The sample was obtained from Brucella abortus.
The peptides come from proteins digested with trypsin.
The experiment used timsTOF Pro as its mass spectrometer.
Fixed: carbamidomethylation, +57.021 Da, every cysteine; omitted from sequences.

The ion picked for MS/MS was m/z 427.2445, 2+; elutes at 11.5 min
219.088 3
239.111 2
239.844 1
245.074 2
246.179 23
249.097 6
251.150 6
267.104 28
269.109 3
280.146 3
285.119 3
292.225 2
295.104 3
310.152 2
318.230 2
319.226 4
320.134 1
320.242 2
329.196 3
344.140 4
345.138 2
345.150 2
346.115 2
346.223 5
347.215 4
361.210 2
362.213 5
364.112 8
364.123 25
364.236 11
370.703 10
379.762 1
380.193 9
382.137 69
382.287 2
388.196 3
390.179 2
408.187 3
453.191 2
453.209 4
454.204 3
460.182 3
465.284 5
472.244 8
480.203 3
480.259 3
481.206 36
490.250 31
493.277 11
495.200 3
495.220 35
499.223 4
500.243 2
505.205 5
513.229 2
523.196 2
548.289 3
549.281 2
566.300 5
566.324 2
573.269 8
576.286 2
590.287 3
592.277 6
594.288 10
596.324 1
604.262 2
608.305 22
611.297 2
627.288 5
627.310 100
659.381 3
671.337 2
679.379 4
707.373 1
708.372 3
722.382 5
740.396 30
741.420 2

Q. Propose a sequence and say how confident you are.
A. LLHEDVK
Match confidence: near certain

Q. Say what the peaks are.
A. y2 (246.179) | internal LH (251.150) | b3-H2O (346.223) | y3 (361.210) | internal HED-H2O (364.123) | b3 (364.236) | y6++ (370.703) | internal LHE (380.193) | internal HED (382.137) | a4 (465.284) | y4-H2O (472.244) | internal HEDV (481.206) | y4 (490.250) | b4 (493.277) | internal LHED (495.220) | b5-H2O (590.287) | b5 (608.305) | y5 (627.310) | a6 (679.379) | b6 (707.373) | y6-H2O (722.382) | y6 (740.396)

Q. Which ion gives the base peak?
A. At m/z 627.310: y5, corresponding to the last 5 residues (HEDVK), charge 1+.

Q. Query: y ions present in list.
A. y2, y3, y4, y5 and y6.